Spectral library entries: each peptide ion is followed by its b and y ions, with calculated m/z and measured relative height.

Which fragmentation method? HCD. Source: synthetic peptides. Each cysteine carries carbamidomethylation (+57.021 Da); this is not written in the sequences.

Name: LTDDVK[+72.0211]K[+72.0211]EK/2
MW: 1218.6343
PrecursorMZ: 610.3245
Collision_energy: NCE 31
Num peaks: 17
147.113 376 y1
215.139 457 b2
276.155 97 y2
330.166 120 b3
388.232 53 y5++
445.193 203 b4
476.271 309 y3
503.259 41 y7++
544.261 127 b5
553.782 324 y8++
676.388 629 y4
744.377 27 b6
775.456 206 y5
890.483 287 y6
944.494 12 b7
1005.510 999 y7
1106.558 512 y8

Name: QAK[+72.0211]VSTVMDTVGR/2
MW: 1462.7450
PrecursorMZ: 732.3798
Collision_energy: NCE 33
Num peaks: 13
175.119 91 y1
200.103 97 b2
232.140 47 y2
400.219 268 b3
432.257 214 y4
499.287 41 b4
547.283 108 y5
678.324 199 y6
777.392 168 y7
878.440 202 y8
965.472 999 y9
1064.541 506 y10
1264.657 246 y11

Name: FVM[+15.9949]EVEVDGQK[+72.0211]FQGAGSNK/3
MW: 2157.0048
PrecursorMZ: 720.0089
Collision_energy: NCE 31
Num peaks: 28
147.113 999 y1
247.144 56 b2
261.156 262 y2
267.138 10 y6++
331.167 510 y7++
348.188 127 y3
394.180 278 b3
405.209 142 y4
476.246 399 y5
504.759 52 y9++
523.222 153 b4
533.268 573 y6
622.291 600 b5
654.813 116 y12++
661.326 207 y7
704.347 106 y13++
751.333 161 b6
808.395 390 y8
813.379 220 b13++
850.401 155 b7
956.441 35 y17++
1005.975 70 y18++
1006.457 72 b18++
1008.511 250 y9
1136.569 23 y10
1150.509 18 b10
1193.591 220 y11
1407.686 51 y13

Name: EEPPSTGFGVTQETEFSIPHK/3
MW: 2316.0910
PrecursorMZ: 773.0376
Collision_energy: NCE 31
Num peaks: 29
147.113 722 y1
191.116 9 y3++
259.092 283 b2
284.172 264 y2
356.145 30 b3
364.708 75 y6++
381.224 999 y3
494.309 35 y4
544.275 76 y9++
581.341 65 y5
641.278 34 b6
658.828 144 y11++
698.299 7 b7
708.362 43 y12++
728.409 651 y6
736.873 149 y13++
845.368 36 b8
857.452 180 y7
889.441 48 y16++
932.957 190 y17++
1030.010 159 y19++
1087.542 391 y9
1094.531 28 y20++
1215.600 9 y10
1316.648 77 y11
1359.606 8 b13
1415.717 116 y12
1472.738 27 y13
1589.697 11 b15

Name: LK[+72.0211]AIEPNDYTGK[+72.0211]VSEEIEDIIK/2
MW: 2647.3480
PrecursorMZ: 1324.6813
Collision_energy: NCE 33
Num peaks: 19
147.113 116 y1
260.197 42 y2
314.207 676 b2
373.281 61 y3
385.245 999 b3
488.308 86 y4
498.329 110 b4
617.350 89 y5
627.371 58 b5
730.435 44 y6
859.477 83 y7
988.520 39 y8
1011.499 73 y17++
1075.552 260 y9
1174.620 184 y10
1374.736 61 y11
1431.758 137 y12
1532.805 151 y13
1695.869 92 y14

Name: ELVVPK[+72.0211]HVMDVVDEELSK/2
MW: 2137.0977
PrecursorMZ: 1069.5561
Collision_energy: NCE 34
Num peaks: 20
147.113 126 y1
234.145 325 y2
243.134 999 b2
342.202 667 b3
347.229 160 y3
441.271 46 b4
476.271 111 y4
605.314 87 y5
700.840 101 y12++
720.341 95 y6
849.424 236 y14++
875.499 56 b7
898.959 72 y15++
918.478 120 y8
974.567 58 b8
1033.505 72 y9
1164.545 259 y10
1263.614 181 y11
1400.673 232 y12
1697.841 396 y14

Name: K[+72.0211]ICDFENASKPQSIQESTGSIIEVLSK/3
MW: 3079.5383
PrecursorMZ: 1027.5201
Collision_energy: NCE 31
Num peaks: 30
147.113 89 y1
234.145 253 y2
314.207 999 b2
347.229 378 y3
446.297 154 y4
567.324 15 y11++
575.340 411 y5
589.265 32 b4
688.424 80 y6
795.933 136 y15++
801.508 83 y7
888.540 49 y8
908.489 165 y17++
945.562 250 y9
972.536 84 y18++
1016.052 95 y19++
1017.975 69 b17++
1046.609 333 y10
1051.571 38 y20++
1097.010 29 b19++
1108.592 369 y21++
1133.641 270 y11
1173.113 393 y22++
1246.648 72 y23++
1304.161 91 y24++
1318.131 89 b23++
1390.742 58 y13
1503.826 176 y14
1577.726 22 b13
1815.970 76 y17

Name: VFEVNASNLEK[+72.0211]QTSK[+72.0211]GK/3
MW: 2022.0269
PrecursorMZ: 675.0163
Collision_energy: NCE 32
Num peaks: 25
147.113 357 y1
204.134 491 y2
247.144 512 b2
360.698 12 y6++
376.187 342 b3
404.250 152 y3
460.756 111 y7++
475.255 142 b4
491.282 345 y4
589.298 45 b5
592.330 999 y5
638.841 11 y10++
652.330 6 b11++
682.357 26 y11++
716.359 142 b12++
720.389 494 y6
747.367 200 b7
810.399 5 b14++
861.410 132 b8
910.457 22 b15++
920.505 491 y7
974.494 102 b9
1049.547 426 y8
1103.537 145 b10
1276.674 30 y10